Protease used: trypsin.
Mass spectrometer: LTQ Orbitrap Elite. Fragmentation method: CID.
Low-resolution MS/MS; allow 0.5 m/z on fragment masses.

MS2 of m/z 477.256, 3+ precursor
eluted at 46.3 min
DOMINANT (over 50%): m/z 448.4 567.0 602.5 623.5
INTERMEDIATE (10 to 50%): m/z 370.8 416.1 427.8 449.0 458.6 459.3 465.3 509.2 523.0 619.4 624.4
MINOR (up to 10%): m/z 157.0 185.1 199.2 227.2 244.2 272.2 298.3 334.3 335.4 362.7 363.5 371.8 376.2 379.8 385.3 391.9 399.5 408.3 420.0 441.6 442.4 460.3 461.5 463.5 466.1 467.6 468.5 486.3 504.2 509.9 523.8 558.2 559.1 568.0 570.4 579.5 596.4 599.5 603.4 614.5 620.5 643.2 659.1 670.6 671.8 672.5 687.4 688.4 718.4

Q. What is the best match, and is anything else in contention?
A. SPIDSVLVDKNDK
Est. probability: 99%

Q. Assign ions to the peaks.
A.
ion	m/z
b2+	185.1
b3+	298.3
y3+	376.2
y7++ or y11+++	416.1
y12+++	448.4
y4-H2O+	486.3
y4+	504.2
y9++	509.2
y10++	567.0
y11-H2O++	614.5
y5+	619.4
y5+ isotope	620.5
y11++	623.5
y12++	671.8
y6+	718.4

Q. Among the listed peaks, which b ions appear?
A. b2 and b3.

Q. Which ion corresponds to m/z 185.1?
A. Assignment for m/z 185.1: b2+, i.e. the first 2 residues (SP), charge 1+.